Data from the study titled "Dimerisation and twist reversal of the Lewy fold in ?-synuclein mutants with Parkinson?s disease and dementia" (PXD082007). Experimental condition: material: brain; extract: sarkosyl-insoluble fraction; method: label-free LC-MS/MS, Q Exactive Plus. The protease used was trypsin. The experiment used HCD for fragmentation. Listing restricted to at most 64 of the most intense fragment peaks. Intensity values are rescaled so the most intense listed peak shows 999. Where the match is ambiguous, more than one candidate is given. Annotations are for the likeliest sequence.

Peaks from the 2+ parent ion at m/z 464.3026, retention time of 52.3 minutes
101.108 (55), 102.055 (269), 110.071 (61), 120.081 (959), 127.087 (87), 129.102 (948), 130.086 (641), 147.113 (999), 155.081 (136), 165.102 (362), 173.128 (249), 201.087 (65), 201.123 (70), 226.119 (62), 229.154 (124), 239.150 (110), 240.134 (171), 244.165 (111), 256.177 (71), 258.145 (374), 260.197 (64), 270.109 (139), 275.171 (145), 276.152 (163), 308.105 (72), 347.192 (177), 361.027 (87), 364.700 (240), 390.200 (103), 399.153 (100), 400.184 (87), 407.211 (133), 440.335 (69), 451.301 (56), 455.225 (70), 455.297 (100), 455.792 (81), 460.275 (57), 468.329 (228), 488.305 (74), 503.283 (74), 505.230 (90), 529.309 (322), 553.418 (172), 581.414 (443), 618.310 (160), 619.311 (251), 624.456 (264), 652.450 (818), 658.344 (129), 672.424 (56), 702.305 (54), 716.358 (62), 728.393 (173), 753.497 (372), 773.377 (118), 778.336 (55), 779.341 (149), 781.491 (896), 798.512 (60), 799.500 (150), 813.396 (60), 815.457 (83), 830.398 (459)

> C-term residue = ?
Lysine (K).

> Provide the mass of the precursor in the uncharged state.
Applying (m/z − 1.00728) × 2 yields 926.591 Da.

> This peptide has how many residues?
8 residues.

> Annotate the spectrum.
{"imm K": 101.11, "imm E": 102.06, "y1-H2O+": 129.10, "y1-NH3+": 130.09, "y1+": 147.11, "b2-NH3+": 239.15, "b2+": 256.18, "y2-H2O+": 258.15, "y2+": 276.15, "y3+": 347.19, "a4+": 440.34, "b4-NH3+": 451.30, "p-H2O++": 455.30, "p-NH3++": 455.79, "y4+": 460.28, "b4+": 468.33, "a5+": 553.42, "b5+": 581.41, "a6+": 624.46, "b6+": 652.45, "y6+": 672.42, "a7+": 753.50, "b7+": 781.49}

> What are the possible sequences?
VRLVIAEK (confidence 99%)

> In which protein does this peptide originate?
Ganglioside-induced differentiation-associated protein 1 (GDAP1, Q8TB36), residues 40 to 47; it is shared, with other genes numbering 1.

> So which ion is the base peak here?
The peak at m/z 147.113 belongs to y1+, i.e. the last residue (K), charge 1+.